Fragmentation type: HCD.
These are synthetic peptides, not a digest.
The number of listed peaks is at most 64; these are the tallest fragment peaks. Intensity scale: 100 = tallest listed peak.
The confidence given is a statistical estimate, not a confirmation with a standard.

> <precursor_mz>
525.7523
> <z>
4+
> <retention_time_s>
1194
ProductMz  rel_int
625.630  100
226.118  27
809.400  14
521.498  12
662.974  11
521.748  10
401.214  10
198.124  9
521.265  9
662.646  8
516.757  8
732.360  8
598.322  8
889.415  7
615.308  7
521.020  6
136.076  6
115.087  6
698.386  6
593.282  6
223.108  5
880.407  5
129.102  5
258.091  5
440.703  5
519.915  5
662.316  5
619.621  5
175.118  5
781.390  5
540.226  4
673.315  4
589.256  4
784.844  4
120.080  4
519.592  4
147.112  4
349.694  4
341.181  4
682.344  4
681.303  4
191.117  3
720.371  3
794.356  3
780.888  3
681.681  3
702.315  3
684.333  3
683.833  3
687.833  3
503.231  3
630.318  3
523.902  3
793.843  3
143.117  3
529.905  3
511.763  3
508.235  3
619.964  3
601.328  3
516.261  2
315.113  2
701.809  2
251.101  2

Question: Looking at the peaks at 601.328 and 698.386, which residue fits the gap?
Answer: The spacing comes out at 97.058. That corresponds to proline (P), residue mass 97.053.

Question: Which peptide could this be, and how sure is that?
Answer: PQPC[+57.0215]GPPHARC[+57.0215]GSPSLPER [0.99]

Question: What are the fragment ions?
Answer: 625.63 [y17(3+)] | 226.12 [b2] | 809.40 [y15(2+)] | 521.50 [precursor-NH3(4+)] | 521.75 [precursor-NH3(4+) 13C] | 401.21 [y3] | 198.12 [a2] | 732.36 [y13(2+)] | 889.42 [y16(2+)] | 615.31 [y11(2+)] | 698.39 [y6] | 593.28 [y16(3+)] | 880.41 [y16-H2O(2+)] | 258.09 [PC[+57.0215] internal] | 175.12 [y1] | 781.39 [y14(2+) 13C] | 540.23 [b5] | 784.84 [b15-H2O(2+)] | 349.69 [y6(2+)] | 341.18 [y6-NH3(2+)] | 780.89 [y14(2+)] | 702.32 [b13(2+) 13C] | 684.33 [y12(2+) 13C] | 683.83 [y12(2+)] | 793.84 [b15(2+)] | 601.33 [y5] | 315.11 [PC[+57.0215]G internal] | 701.81 [b13(2+)]

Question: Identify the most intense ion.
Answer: The ion observed at m/z 625.630 is y17(3+). It represents the last 17 residues (PCGPPHARCGSPSLPER), charge 3+.

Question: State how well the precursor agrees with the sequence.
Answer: Theoretical m/z = 525.7520, thus error = +0.6 ppm.